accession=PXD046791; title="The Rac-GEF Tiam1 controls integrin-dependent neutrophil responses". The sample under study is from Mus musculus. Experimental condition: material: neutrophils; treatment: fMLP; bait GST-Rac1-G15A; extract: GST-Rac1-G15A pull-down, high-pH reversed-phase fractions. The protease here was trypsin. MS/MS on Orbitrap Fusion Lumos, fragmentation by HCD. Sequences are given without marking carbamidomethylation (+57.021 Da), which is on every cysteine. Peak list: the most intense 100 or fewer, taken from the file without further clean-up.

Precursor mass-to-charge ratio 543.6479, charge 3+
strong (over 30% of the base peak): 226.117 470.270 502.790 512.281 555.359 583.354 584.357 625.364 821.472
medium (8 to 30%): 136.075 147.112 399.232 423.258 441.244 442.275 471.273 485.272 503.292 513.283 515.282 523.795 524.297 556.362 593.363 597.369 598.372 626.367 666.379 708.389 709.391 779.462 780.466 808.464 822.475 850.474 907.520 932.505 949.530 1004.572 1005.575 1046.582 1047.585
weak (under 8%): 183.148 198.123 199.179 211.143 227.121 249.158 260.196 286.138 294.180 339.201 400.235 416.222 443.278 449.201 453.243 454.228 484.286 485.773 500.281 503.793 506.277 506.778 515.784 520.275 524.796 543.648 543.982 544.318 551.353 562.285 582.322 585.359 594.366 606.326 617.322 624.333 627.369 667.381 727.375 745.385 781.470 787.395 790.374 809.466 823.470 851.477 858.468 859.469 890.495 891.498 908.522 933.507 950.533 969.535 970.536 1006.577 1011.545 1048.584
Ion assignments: 147.112 (y1), 260.196 (y2), 423.258 (y3), 593.363 (y4), 708.389 (y5), 821.472 (y6), 949.530 (y7), 1046.582 (y8), 523.795 (y8++), 399.232 (b3), 470.270 (b4), 583.354 (b5), 808.464 (b7), 932.505 (y7-NH3), 515.282 (y8-NH3++), 453.243 (b4-NH3), 442.275 (a4), 555.359 (a5), 780.466 (a7), 543.648 (precursor+++), 339.201 (int. IPQ), 449.201 (int. DK[+42.0106]Y), 454.228 (int. PQID), 562.285 (int. IDK[+42.0106]Y), 624.333 (int. PQIDK[+42.0106]), 787.395 (int. PQIDK[+42.0106]Y), 136.075 (immonium Y), 400.235 (b3 13C), 443.278 (a4 13C), 471.273 (b4 13C), 515.784 (y8-NH3++ 13C), 524.297 (y8++ 13C), 524.796 (y8++ 13C2), 543.982 (precursor+++ 13C), 544.318 (precursor+++ 13C2), 556.362 (a5 13C), 584.357 (b5 13C), 585.359 (b5 13C2), 594.366 (y4 13C), 709.391 (y5 13C), 781.470 (a7 13C), 809.466 (b7 13C), 822.475 (y6 13C), 933.507 (y7-NH3 13C), 950.533 (y7 13C), 1047.585 (y8 13C), 1048.584 (y8 13C2)
Candidate: RIEAIPQIDK[+42.0106]YLK
Posterior probability: 25%
Runners-up: none close
Precursor neutral mass: 1627.922 Da